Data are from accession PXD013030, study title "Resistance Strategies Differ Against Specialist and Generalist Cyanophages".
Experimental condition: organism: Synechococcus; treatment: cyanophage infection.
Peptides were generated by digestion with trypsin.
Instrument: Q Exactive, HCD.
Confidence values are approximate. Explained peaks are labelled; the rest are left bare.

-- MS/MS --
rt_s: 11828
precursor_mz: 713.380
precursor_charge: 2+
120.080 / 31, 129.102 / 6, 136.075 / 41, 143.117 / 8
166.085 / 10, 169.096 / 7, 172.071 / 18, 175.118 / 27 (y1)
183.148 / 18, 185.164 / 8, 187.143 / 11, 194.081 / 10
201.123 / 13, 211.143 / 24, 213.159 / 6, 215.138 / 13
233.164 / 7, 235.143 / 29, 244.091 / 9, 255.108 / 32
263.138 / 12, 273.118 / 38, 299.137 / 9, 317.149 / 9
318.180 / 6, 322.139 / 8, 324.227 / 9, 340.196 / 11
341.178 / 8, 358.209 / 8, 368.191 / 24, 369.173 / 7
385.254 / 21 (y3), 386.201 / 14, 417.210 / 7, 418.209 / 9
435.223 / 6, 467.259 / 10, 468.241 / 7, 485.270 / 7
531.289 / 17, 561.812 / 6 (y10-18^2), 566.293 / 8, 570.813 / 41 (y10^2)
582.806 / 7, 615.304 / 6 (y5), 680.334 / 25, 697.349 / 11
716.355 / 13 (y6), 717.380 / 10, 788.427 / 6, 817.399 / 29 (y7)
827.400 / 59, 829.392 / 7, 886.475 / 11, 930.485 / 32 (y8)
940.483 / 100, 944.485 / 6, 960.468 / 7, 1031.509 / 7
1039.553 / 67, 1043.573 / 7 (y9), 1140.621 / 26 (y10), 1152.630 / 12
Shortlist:
1) DGLPLLTTDDPLR (prob. 0.99)
PTMs: none
Matched intensity: 19%
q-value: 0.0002
Precursor neutral mass: 1424.745 Da
Stretches of unproven order: D1-L3, P11-L12